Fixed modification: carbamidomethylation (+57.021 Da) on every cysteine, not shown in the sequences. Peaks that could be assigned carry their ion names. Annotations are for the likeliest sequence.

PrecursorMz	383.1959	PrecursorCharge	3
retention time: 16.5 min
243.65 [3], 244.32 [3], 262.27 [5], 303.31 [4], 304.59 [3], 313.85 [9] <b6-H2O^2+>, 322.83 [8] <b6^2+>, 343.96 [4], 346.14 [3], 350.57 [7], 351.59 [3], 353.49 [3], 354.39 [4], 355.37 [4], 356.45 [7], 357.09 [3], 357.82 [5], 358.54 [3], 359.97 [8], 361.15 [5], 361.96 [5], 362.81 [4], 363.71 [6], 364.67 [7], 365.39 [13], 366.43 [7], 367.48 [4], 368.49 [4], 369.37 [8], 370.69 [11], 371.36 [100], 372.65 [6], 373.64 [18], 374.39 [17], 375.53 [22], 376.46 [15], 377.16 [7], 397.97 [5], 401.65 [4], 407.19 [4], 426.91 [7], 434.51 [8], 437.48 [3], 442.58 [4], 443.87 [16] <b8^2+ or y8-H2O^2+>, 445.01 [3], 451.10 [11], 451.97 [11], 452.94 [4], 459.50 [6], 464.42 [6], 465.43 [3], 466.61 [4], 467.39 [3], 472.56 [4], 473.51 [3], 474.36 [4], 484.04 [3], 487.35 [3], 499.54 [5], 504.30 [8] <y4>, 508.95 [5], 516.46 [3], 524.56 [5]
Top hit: SRPDSTELSR
Probability correct: 90%
Runners-up: none
Modifications: none
Molecular formula: C45H78N16O19
Calculated mass: 1146.5629 Da
Precursor error: +2.6 ppm
Explained intensity: 8%
Neutral mass: 1146.566 Da
Stretches of unproven order: S1-T6, E7-R10

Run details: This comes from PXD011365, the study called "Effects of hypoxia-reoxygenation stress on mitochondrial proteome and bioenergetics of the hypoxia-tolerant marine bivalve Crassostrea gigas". The analysed material came from Magallana gigas. Sample conditions: material: gill mitochondria; extract: phosphoprotein-enriched mitochondrial proteins. The sample was digested using trypsin. Ion dissociation was performed by CID. MS2 resolution: low (0.5 m/z tolerance).